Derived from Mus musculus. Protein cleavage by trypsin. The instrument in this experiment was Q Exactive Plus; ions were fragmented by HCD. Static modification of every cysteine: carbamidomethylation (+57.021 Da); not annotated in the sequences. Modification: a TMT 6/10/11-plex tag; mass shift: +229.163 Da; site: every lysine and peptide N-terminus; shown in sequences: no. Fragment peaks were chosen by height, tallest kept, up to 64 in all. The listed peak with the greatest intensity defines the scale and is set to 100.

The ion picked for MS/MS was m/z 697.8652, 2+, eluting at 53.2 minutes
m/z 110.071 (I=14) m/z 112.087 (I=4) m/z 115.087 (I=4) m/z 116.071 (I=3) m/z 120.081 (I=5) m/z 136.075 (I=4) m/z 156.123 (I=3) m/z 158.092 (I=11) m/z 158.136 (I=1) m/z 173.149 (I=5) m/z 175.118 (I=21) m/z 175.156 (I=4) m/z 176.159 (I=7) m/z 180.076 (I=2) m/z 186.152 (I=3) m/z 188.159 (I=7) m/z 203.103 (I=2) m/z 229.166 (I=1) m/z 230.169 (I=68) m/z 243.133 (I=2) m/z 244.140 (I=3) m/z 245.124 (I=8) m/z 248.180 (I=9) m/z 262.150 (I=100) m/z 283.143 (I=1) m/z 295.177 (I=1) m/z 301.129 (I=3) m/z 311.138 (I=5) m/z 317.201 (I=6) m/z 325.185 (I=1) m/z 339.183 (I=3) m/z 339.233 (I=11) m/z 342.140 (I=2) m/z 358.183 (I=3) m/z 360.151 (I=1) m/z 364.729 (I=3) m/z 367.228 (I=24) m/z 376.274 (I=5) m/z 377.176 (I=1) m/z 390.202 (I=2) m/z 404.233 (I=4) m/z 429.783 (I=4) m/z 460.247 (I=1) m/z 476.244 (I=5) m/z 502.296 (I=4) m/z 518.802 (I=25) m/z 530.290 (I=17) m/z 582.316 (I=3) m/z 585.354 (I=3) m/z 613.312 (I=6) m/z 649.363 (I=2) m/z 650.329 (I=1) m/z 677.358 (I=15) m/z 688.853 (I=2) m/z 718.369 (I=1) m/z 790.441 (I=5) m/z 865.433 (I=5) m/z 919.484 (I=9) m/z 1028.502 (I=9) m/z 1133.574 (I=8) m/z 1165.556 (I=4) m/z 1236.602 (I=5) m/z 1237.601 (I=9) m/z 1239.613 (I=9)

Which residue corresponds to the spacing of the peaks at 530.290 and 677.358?
The observed gap, 147.068, agrees with the residue mass of phenylalanine (F), 147.068.

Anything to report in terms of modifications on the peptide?
Yes (deamidation on N7).

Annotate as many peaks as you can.
175.118 = y1, 262.150 = y2, 377.176 = y3, 476.244 = y4, 718.369 = y6, 865.433 = y7, 1028.502 = y8, 367.228 = b1, 530.290 = b2, 677.358 = b3, 790.441 = b4, 919.484 = b5, 460.247 = b5²⁺, 1133.574 = b7, 158.092 = y1-NH3, 244.140 = y2-H2O, 245.124 = y2-NH3, 360.151 = y3-NH3, 339.233 = a1, 502.296 = a2, 649.363 = a3, 688.853 = precursor-H2O²⁺, 243.133 = internal IE, 283.143 = internal YF-CO, 311.138 = internal YF, 390.202 = internal FIE, 110.071 = imm. H, 112.087 = imm. R-NH3, 120.081 = imm. F, 136.075 = imm. Y, 230.169 = tag ion

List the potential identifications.
HYFIEVN(deam)SR
Reliability: 99%

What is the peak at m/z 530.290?
The peak at m/z 530.290 is b2: the first 2 residues (HY), charge 1+.

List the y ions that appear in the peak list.
y1, y2, y3, y4, y6, y7 and y8.